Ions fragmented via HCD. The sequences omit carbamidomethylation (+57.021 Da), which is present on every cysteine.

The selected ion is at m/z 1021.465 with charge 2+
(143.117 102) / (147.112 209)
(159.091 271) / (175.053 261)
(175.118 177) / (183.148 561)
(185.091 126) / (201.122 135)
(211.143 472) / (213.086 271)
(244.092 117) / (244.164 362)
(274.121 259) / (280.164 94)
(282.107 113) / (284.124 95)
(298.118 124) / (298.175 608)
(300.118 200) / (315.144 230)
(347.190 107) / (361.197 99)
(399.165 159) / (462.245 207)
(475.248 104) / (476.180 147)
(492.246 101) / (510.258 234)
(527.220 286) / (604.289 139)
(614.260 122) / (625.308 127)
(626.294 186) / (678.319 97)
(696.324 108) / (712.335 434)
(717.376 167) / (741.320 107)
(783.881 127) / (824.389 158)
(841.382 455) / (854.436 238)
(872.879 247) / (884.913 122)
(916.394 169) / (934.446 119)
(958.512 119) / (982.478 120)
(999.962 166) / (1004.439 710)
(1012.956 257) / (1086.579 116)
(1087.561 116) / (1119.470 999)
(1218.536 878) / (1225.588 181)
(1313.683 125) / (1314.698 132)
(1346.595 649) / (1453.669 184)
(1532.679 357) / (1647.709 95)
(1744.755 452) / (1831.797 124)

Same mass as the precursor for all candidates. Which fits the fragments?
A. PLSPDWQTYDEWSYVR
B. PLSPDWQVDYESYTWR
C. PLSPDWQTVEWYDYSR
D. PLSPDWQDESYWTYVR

The peptide is PLSPDWQVDYESYTWR (B). Looking at matched b and y ions, we get 14 for A, 21 for B, 14 for C and 14 for D.

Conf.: firm
Interpreted peaks:
175.118  y1
361.197  y2
462.245  y3
625.308  y4
712.335  y5
841.382  y6
1004.439  y7
1119.470  y8
1218.536  y9
1346.595  y10
1532.679  y11
1647.709  y12
1744.755  y13
872.879  y13^2+
1831.797  y14
916.394  y14^2+
211.143  b2
298.175  b3
510.258  b5
696.324  b6
824.389  b7
280.164  b3-H2O
492.246  b5-H2O
678.319  b6-H2O
183.148  a2
1012.956  p-NH3^2+
185.091  SP internal
201.122  LS internal
213.086  PD internal
282.107  SPD-H2O internal
300.118  SPD internal
315.144  WQ internal
399.165  PDW internal
527.220  PDWQ internal
626.294  PDWQV internal
741.320  PDWQVD internal
159.091  imm(W)